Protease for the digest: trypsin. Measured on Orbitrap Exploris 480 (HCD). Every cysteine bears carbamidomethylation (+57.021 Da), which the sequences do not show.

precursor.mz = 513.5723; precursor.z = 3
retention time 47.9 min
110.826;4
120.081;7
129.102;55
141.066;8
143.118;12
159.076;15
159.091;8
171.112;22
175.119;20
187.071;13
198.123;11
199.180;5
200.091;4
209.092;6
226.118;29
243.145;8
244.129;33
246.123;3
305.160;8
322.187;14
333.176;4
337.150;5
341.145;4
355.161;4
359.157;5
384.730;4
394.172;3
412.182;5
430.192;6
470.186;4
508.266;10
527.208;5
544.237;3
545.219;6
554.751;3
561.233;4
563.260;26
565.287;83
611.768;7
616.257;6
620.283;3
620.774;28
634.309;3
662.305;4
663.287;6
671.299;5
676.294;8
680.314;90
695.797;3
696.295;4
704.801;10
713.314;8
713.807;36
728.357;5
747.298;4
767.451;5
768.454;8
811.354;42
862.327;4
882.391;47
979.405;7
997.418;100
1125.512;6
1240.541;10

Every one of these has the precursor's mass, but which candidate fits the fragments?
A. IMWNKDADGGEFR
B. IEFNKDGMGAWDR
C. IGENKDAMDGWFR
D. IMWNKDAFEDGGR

C, which is IGENKDAMDGWFR. Number of matched b and y ions: 5 for A, 2 for B, 14 for C and 3 for D.

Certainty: 99%
Matched peaks: 120.08 imm(F) | 143.12 a2 | 159.08 int(GE-CO) | 159.09 imm(W) | 171.11 b2 | 175.12 y1 | 187.07 int(GE) | 243.15 int(NK) | 244.13 int(KD) | 246.12 y3-NH3++ | 305.16 y2-NH3 | 322.19 y2 | 508.27 y3 | 554.75 y9-NH3++ | 563.26 y9++ | 565.29 y4 | 611.77 y10-NH3++ | 620.28 y10++ | 662.31 y5-H2O | 663.29 y5-NH3 | 676.29 y11-NH3++ | 680.31 y5 | 704.80 y12-NH3++ | 713.31 y12++ | 728.36 b7 | 811.35 y6 | 882.39 y7 | 979.41 y8-H2O | 997.42 y8 | 1125.51 y9